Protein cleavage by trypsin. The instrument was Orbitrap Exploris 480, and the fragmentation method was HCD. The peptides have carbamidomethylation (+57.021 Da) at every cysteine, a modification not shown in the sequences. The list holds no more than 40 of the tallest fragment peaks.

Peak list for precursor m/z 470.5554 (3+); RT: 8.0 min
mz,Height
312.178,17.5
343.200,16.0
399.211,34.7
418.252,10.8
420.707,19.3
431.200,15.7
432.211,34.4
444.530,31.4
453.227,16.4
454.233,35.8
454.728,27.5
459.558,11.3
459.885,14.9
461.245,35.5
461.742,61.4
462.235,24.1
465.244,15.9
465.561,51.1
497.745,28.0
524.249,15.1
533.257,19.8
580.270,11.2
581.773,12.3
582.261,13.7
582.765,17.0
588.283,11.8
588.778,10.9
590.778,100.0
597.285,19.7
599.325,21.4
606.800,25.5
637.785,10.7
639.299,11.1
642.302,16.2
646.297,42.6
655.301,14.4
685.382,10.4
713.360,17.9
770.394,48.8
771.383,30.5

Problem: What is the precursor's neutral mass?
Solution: Mass (neutral) 1408.644 Da, computed as (m/z − 1.00728) × 3.

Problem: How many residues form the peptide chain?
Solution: Length: 13 residues.

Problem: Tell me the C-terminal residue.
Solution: Arginine (R)

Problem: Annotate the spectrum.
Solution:
312.178	y_2
399.211	y_3
599.325	y_5
713.360	y_6
770.394	y_7
454.233	y_8^2
497.745	y_9^2
533.257	y_10^2
590.778	y_11^2
524.249	y_10-H2O^2
581.773	y_11-H2O^2
582.261	y_11-NH3^2
646.297	y_12-NH3^2
582.765	y_11-NH3^2 M+1

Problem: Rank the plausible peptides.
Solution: TQDASHGNSLSHR (confidence 99%)